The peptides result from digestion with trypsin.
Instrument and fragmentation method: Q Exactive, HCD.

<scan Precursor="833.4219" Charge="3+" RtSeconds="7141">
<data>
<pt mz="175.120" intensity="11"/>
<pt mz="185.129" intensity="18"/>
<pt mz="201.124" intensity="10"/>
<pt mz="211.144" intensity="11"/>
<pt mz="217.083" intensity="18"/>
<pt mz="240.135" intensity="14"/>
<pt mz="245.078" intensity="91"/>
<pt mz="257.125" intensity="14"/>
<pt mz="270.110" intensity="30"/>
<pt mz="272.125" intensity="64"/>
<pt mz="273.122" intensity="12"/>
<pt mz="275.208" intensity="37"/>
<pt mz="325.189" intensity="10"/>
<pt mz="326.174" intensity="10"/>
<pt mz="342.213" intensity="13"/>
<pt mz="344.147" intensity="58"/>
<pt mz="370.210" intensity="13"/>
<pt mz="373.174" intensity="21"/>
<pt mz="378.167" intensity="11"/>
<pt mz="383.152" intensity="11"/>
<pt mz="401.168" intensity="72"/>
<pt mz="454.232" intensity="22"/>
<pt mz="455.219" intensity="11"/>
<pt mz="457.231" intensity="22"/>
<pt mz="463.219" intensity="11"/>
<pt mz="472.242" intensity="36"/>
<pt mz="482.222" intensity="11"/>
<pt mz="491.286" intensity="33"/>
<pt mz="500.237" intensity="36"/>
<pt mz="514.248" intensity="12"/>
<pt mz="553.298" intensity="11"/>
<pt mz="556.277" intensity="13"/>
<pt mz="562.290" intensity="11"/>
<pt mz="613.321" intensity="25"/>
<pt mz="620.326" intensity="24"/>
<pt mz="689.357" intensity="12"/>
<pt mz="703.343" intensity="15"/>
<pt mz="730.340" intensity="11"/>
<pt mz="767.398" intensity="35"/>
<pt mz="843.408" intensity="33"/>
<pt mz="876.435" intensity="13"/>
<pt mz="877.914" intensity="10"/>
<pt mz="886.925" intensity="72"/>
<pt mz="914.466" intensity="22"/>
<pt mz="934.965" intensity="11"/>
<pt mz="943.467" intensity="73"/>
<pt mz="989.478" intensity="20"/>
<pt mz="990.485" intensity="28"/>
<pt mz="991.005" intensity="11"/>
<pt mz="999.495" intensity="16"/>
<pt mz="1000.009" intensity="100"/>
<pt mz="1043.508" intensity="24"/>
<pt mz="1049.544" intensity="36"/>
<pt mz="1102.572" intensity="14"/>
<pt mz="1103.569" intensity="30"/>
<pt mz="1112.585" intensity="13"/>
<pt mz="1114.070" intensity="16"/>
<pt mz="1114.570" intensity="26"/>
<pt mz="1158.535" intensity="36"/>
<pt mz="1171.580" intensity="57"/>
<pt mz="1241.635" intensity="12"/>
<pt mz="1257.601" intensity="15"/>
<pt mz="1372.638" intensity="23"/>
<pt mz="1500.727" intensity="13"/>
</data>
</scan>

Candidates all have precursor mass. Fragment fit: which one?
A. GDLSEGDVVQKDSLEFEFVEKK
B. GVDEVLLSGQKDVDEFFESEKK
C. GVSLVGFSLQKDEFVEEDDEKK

Answer B: GVDEVLLSGQKDVDEFFESEKK. Compare the matched b and y ions: 2 for A, 22 for B and 4 for C.

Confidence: 0.99
Ions assigned:
201.124 → int(LS)
217.083 → int(ES)
245.078 → int(DE)
272.125 → b3
273.122 → int(SGQ)
275.208 → y2
344.147 → int(VDE)
373.174 → a4
401.168 → b4
457.231 → int(DEVL)
472.242 → a5
482.222 → b5-H2O
491.286 → y4
500.237 → b5
613.321 → b6
620.326 → y5
767.398 → y6
843.408 → y14²⁺
877.914 → y15-H2O²⁺
886.925 → y15²⁺
914.466 → y7
943.467 → y16²⁺
991.005 → y17-H2O²⁺
1000.009 → y17²⁺
1043.508 → y8
1049.544 → y18²⁺
1114.070 → y19²⁺
1114.570 → y19²⁺ M+1
1158.535 → y9
1171.580 → y20²⁺
1241.635 → b12
1257.601 → y10
1372.638 → y11
1500.727 → y12
Probable second peptide in the scan: AIYDVINWTNVAER/2 at m/z 832.44, with y1 175.120, b2 185.129, b4 463.219, b5 562.290, y6 689.357, y8 989.478, y9 1102.572